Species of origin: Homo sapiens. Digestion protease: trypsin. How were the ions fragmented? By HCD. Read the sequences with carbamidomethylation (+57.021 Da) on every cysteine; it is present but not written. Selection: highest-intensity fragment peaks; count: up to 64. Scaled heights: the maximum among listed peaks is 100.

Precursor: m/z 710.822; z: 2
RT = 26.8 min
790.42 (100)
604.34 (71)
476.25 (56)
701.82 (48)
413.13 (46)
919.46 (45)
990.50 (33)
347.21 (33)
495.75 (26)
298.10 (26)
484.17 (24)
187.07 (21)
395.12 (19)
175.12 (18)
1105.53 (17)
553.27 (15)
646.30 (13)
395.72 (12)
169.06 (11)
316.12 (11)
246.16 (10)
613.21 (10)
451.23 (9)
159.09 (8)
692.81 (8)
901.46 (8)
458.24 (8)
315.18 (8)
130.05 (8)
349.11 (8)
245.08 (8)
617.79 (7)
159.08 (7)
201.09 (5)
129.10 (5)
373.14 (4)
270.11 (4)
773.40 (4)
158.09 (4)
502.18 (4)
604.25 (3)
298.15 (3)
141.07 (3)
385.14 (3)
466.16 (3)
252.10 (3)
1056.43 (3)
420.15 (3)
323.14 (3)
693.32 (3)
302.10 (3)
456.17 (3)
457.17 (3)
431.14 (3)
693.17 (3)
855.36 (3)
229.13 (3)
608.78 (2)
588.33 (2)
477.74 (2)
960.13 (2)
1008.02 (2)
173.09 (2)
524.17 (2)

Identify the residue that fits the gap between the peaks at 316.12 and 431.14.
The residue matching the gap of 115.02 is aspartate (D), residue mass 115.03.

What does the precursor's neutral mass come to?
Subtract 1.00728 from the m/z and multiply the result by 2: 1419.629 Da.

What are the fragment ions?
175.12  y1 +R
246.16  y2 +A
347.21  y3 +T
476.25  y4 +E
604.34  y5 +K
790.42  y6 +W
395.72  y6++
919.46  y7 +E
990.50  y8 +A
495.75  y8++
1105.53  y9 +D
553.27  y9++
617.79  y10++ +E
646.30  y11++ +G
187.07  b2 +EG
316.12  b3 +E
431.14  b4 +D
502.18  b5 +A
158.09  y1-NH3
229.13  y2-NH3
458.24  y4-H2O
773.40  y6-NH3
901.46  y7-H2O
451.23  y7-H2O++
608.78  y10-H2O++
169.06  b2-H2O
298.10  b3-H2O
413.13  b4-H2O
484.17  b5-H2O
613.21  b6-H2O
1056.43  b9-H2O
159.08  a2
701.82  precursor-H2O++
173.09  TA internal
201.09  AE internal
245.08  ED internal
302.10  GED internal
315.18  WK internal
373.14  GEDA internal
159.09  imm. W

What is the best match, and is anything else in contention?
1) EGEDAEWKETAR 0.99

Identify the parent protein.
Electroneutral sodium bicarbonate exchanger 1 (SLC4A8, Q2Y0W8), residues 127 to 138.